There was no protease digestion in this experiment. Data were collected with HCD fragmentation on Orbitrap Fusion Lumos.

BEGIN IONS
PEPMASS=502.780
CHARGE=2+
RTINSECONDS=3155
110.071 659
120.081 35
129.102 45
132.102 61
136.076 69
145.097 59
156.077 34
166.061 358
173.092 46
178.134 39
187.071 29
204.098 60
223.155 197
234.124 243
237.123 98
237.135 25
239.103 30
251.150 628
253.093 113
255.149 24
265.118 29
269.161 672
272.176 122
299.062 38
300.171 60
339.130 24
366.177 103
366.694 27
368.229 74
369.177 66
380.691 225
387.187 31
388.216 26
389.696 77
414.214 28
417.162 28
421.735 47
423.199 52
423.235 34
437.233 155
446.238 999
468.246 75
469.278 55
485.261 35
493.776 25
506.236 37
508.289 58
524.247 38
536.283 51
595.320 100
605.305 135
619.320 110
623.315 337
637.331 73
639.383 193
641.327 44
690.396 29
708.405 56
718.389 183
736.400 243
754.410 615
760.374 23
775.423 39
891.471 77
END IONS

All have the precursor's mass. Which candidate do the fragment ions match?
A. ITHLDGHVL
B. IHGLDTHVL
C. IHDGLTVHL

C

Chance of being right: 99%
Peak assignments:
y1 +L: 132.102
y2 +H: 269.161
y3 +V: 368.229
y4 +T: 469.278
y6 +GL: 639.383
y7 +D: 754.410
y8 +H: 891.471
y8^2: 446.238
b2 +IH: 251.150
b3 +D: 366.177
b4 +G: 423.199
b5 +L: 536.283
b6 +T: 637.331
b7 +V: 736.400
b8^2 +H: 437.233
b6-H2O: 619.320
b7-H2O: 718.389
a2: 223.155
a5: 508.289
a7: 708.405
precursor-H2O^2: 493.776
internal-VH: 237.135
internal-HD: 253.093
internal-DGLT: 387.187
immonium H: 110.071